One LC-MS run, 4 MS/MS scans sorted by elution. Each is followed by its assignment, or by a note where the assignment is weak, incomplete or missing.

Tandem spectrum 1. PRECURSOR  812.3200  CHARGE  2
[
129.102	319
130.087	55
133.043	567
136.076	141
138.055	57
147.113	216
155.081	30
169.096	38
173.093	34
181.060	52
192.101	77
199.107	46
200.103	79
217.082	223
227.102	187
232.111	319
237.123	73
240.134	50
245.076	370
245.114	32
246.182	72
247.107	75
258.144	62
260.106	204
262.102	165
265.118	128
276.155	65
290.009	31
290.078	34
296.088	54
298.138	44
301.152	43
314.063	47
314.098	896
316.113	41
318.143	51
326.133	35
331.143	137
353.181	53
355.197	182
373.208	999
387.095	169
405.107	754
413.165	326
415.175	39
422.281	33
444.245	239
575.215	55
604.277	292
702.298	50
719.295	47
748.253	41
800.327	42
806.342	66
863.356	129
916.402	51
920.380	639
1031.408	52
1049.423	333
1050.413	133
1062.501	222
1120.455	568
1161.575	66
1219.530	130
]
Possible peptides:
#1 DEC[Carbamidomethyl]VAEGGSDC[Carbamidomethyl]APEK | 99%
Calculated mass: 1622.6189 Da
Fragment assignments:
y3: 373.208
b3: 405.107
y9: 920.380
y11: 1120.455
imm. C(cam): 133.043
b2: 245.076
y10: 1049.423
internal C[Carbamidomethyl]V-CO: 232.111
y1-H2O: 129.102
y5: 604.277
y4: 444.245
a2: 217.082
y1: 147.113
internal C[Carbamidomethyl]V: 260.106
internal PE: 227.102
y3-H2O: 355.197
b3-H2O: 387.095
internal C[Carbamidomethyl]VA: 331.143
y12: 1219.530
y8: 863.356
y7: 806.342
y2: 276.155
y2-H2O: 258.144
b5: 575.215
y1-NH3: 130.087
y10-H2O: 1031.408
y6: 719.295
internal PE-CO: 199.107
internal APE: 298.138
internal AP: 169.096
internal EC[Carbamidomethyl]: 290.078

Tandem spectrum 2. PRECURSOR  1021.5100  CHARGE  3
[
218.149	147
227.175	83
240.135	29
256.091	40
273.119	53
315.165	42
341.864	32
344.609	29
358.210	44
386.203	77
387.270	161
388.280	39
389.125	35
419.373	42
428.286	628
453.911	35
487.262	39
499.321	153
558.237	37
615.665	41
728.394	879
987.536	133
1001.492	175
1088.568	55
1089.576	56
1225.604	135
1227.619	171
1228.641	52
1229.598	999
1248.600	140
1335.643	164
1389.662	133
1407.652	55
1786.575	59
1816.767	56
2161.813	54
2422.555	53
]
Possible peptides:
#1 NHEKYDNSLKIISNASC[Carbamidomethyl]TTNC[Carbamidomethyl]LAPLAK | 90%
Calculated mass: 3061.4961 Da
Fragment assignments:
b10: 1229.598
b12++: 728.394
y4: 428.286
y12: 1335.643
y5: 499.321
y2: 218.149
y11: 1248.600
y9: 987.536
y13-NH3: 1389.662
internal II: 227.175
internal ISNA: 386.203
y10 isotope: 1089.576
y10: 1088.568
internal SNA: 273.119
internal NSL: 315.165

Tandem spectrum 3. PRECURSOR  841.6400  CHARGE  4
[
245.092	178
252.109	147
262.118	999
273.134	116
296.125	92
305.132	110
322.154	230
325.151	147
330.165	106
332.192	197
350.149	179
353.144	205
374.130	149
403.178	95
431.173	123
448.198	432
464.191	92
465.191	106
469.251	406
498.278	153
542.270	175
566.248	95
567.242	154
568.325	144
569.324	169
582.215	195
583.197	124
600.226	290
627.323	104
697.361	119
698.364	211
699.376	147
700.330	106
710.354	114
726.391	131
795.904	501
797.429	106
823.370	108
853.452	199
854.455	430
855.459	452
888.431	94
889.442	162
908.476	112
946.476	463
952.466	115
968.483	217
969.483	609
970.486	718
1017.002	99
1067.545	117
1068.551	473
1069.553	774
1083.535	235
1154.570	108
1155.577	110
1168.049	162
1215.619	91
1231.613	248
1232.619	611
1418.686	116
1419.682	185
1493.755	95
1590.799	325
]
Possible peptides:
#1 TC[Carbamidomethyl]VVVDVSQEDPEVQFN[Deamidated]WYVDGVEVHNAK | 30%
#2 TC[Carbamidomethyl]VVVDVSQ[Deamidated]EDPEVQFNWYVDGVEVHNAK | 30%
#3 TC[Carbamidomethyl]VVVDVSQEDPEVQ[Deamidated]FNWYVDGVEVHNAK | 20%
#4 TC[Carbamidomethyl]VVVDVSQEDPEVQFNWYVDGVEVHNAK via the M+1 peak | 5%
Fragment assignments (best match):
y4: 469.251
y9: 968.483
y8: 853.452
y3: 332.192
y5: 568.325
y6: 697.361
y10: 1067.545
y12-NH3++: 700.330

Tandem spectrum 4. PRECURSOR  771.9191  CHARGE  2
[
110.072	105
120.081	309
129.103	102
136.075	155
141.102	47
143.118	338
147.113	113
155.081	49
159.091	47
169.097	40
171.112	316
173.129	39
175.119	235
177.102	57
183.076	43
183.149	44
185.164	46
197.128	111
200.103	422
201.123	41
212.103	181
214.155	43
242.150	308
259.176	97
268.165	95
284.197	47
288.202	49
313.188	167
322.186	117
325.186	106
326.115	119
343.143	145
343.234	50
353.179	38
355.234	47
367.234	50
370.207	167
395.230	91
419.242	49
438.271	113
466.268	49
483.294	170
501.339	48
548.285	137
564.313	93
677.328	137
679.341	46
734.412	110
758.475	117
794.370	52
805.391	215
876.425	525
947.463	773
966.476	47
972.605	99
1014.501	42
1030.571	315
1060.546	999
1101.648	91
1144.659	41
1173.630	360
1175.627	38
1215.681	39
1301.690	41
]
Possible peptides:
#1 GIAQIIAAQEEMLR | 99%
Calculated mass: 1541.8236 Da
Fragment assignments:
y9: 1060.546
y8: 947.463
y7: 876.425
internal AQ: 200.103
y10: 1173.630
a2: 143.118
b2: 171.112
b3: 242.150
y1: 175.119
y6: 805.391
b5: 483.294
internal IAQ: 313.188
b4: 370.207
y4: 548.285
y5: 677.328
y13-H2O++: 734.412
b5-NH3: 466.268
y2: 288.202
y3: 419.242
internal QII: 355.234
a3: 214.155
y11: 1301.690
b4-NH3: 353.179

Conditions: Sample from Homo sapiens. Experimental condition: material: colon mucosa biopsy (sigmoid); clinical group: ulcerative colitis (non-inflamed tissue); method: nanoLC C18, Q Exactive Plus, positive DDA, label-free. How were the ions fragmented? By HCD.